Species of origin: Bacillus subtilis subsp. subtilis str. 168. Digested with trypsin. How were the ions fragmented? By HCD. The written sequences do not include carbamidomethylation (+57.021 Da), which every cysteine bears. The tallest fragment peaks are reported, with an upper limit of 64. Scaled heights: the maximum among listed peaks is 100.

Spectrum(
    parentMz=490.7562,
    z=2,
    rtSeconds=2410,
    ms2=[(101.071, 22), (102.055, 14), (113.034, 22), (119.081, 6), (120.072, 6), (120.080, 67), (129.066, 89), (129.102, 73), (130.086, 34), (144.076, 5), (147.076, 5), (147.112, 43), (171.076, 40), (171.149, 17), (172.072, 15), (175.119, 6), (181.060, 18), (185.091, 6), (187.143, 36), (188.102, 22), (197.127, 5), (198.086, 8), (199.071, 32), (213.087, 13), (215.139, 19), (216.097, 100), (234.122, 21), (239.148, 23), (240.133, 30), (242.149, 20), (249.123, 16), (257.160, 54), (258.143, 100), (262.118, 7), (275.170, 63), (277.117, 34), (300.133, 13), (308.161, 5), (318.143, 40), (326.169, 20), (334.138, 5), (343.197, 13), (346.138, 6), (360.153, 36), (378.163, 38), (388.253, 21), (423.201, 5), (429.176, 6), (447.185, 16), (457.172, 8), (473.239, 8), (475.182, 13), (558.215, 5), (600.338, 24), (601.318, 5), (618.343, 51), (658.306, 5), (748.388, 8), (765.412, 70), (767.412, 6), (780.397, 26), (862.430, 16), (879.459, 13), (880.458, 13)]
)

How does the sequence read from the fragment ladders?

For precursor m/z 490.7562 and charge 2+: neutral mass 979.498 Da.

Start at 19.018 (water plus a proton) and follow the y series from the C-terminus:
y1 147.112: +128.094 = K
y2 275.170: +128.058 = Q
y3 388.253: +113.083 = L/I
y5 618.343: +230.090 = a gap that fits E + T, or M + V (order open)
y6 765.412: +147.069 = F
y7 879.459: +114.047 = N
Remaining mass between the last y ion and MH+: 101.05 = T

These singly charged ions give only part of the sequence: TNF<gap 230.090>LQK. I and L are not distinguished.

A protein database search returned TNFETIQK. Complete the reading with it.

- ET: calculated 230.090, observed 230.090
The whole peptide comes to 979.497 Da, against 979.498 measured.

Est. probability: 0.99
Fragment ions:
216.097: b2
258.143: y2-NH3
129.102: y1-H2O
765.412: y6
120.080: Imm-F
275.170: y2
257.160: y2-H2O
618.343: y5
147.112: y1
378.163: int. FET
187.143: int. TI-CO
360.153: int. FET-H2O
277.117: int. FE
130.086: y1-NH3
199.071: b2-NH3
600.338: y5-H2O
101.071: Imm-Q
188.102: a2
388.253: y3
234.122: int. NF-CO
242.149: int. IQ
215.139: int. TI
249.123: int. FE-CO
862.430: y7-NH3
102.055: Imm-E
880.458: y7 iso1
475.182: b4-NH3
879.459: y7
343.197: int. TIQ
198.086: b2-H2O
748.388: y6-NH3
262.118: int. NF
346.138: b3-NH3
601.318: y5-NH3
197.127: int. TI-H2O